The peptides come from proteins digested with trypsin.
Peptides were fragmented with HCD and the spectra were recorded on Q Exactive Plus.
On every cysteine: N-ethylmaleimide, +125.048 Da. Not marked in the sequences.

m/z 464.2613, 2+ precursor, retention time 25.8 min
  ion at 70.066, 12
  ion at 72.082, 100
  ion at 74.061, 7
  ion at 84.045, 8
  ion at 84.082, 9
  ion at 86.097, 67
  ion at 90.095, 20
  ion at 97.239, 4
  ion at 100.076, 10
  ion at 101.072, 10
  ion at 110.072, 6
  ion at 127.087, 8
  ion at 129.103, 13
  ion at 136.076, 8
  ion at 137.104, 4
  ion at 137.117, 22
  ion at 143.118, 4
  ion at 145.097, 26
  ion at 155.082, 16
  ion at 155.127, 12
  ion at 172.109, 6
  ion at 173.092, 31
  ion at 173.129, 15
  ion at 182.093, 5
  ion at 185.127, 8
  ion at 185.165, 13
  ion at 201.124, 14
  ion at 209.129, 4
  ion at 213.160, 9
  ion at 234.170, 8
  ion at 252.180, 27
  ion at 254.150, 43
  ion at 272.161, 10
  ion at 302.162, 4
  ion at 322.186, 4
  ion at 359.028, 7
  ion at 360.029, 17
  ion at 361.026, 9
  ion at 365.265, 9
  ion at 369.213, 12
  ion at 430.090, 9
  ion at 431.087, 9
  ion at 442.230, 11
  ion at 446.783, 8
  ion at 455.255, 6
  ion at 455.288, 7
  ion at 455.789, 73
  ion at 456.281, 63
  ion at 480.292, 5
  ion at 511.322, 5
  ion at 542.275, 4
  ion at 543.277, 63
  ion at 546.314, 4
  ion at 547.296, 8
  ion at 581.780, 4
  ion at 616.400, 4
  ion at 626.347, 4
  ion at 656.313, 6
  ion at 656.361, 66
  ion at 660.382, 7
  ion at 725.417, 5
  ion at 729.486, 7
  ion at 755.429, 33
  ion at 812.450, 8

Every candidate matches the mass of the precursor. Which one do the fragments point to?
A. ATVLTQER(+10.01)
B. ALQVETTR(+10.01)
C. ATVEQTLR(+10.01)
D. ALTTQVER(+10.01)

Select A (ATVLTQER(+10.01)). Looking at matched b and y ions, we get 7 for A, 1 for B, 5 for C and 1 for D.

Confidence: 99%
Ions assigned: 72.082 [immonium V], 74.061 [immonium T], 84.045 [immonium E-H2O], 86.097 [immonium L/I], 101.072 [immonium Q], 145.097 [a2], 155.082 [b2-H2O], 173.092 [b2], 173.129 [int(TV-CO)], 185.127 [y1], 185.165 [int(VL-CO)], 201.124 [int(TV)], 213.160 [int(VL)], 254.150 [b3-H2O], 272.161 [b3], 369.213 [y6-H2O^2+], 442.230 [y3], 455.255 [prec-H2O^2+], 543.277 [y4], 656.361 [y5], 755.429 [y6]